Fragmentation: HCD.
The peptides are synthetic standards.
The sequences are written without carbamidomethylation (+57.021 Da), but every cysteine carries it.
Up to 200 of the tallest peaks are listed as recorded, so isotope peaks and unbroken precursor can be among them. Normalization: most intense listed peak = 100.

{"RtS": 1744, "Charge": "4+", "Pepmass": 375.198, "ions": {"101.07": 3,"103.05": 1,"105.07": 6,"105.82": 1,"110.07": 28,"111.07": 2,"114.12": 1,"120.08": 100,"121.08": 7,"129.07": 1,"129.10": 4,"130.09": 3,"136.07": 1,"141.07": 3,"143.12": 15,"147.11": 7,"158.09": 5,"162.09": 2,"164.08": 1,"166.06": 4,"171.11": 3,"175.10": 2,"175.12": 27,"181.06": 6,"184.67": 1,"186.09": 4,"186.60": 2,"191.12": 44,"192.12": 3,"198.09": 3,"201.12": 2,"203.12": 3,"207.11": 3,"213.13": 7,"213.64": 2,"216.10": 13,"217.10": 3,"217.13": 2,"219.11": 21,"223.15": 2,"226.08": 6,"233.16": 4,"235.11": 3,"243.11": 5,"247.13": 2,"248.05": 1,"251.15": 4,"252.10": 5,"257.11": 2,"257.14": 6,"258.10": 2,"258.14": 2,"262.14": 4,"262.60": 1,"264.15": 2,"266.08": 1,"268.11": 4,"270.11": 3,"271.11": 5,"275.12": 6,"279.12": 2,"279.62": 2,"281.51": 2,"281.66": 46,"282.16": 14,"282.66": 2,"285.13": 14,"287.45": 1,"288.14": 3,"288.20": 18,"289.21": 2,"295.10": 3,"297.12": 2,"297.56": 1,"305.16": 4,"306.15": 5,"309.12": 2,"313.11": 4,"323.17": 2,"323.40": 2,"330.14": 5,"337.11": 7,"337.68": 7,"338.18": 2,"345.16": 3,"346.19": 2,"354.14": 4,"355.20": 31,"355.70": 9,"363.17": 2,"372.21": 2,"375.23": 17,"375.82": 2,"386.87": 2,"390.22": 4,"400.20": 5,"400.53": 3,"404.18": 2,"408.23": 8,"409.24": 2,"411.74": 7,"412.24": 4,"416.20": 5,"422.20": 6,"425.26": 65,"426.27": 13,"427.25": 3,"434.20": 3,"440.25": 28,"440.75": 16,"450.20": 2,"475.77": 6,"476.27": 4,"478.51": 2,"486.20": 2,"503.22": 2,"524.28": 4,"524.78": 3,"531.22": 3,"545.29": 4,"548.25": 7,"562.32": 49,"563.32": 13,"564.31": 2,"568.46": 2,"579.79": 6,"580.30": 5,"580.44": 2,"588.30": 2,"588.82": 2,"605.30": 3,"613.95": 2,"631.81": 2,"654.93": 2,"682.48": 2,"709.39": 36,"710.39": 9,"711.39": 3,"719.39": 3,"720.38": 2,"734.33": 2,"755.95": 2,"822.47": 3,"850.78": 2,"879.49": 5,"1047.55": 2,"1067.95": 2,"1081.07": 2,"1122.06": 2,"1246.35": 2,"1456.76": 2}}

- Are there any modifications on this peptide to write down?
  No, none.

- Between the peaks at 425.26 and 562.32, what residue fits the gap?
  The gap amounts to 137.06; the matching residue is histidine (H) at residue mass 137.06.

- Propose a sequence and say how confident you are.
  AFSQNAGLFHHLR
Posterior probability: 99%

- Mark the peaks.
  101.07 (Q immonium); 110.07 (H immonium); 111.07 (H immonium iso1); 120.08 (F immonium); 121.08 (F immonium iso1); 129.07 (int AG); 143.12 (int GL-CO); 158.09 (y1-NH3); 171.11 (int GL); 175.12 (y1); 186.09 (int NA); 191.12 (a2); 192.12 (a2 iso1); 198.09 (int SQ-H2O); 207.11 (int FS-CO); 213.13 (y3 2+); 213.64 (y3 2+ iso1); 216.10 (int SQ); 217.10 (int FS-H2O); 219.11 (b2); 235.11 (int FS); 243.11 (int QN); 247.13 (int HH-CO); 251.15 (int HL); 257.14 (int FH-CO); 258.14 (int FH-CO iso1); 275.12 (int HH); 281.66 (y4 2+); 282.16 (y4 2+ iso1); 282.66 (y4 2+ iso2); 285.13 (int FH); 288.14 (b3-H2O); 288.20 (y2); 289.21 (y2 iso1); 306.15 (b3); 330.14 (int SQN); 355.20 (y5 2+); 355.70 (y5 2+ iso1); 408.23 (y3-NH3); 409.24 (y3-NH3 iso1); 411.74 (y6 2+); 412.24 (y6 2+ iso1); 416.20 (b4-H2O); 422.20 (int FHH); 425.26 (y3); 426.27 (y3 iso1); 434.20 (b4); 440.25 (y7 2+); 440.75 (y7 2+ iso1); 475.77 (y8 2+); 476.27 (y8 2+ iso1); 524.28 (y9-NH3 2+); 524.78 (y9-NH3 2+ iso1); 531.22 (b5-NH3); 545.29 (y4-NH3); 548.25 (b5); 562.32 (y4); 563.32 (y4 iso1); 588.30 (y10-NH3 2+); 709.39 (y5); 710.39 (y5 iso1); 711.39 (y5 iso2); 822.47 (y6); 879.49 (y7); 1047.55 (y9-NH3)

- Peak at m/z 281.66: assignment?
  m/z 281.66 is labelled y4 2+, which refers to the last 4 residues (HHLR), charge 2+.

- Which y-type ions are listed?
  y1, y2, y3, y4, y5, y6, y7 and y8.

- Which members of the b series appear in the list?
  b2, b3, b4 and b5.

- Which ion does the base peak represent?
  m/z: 120.08 | Ion: F immonium | Description: the immonium ion of phenylalanine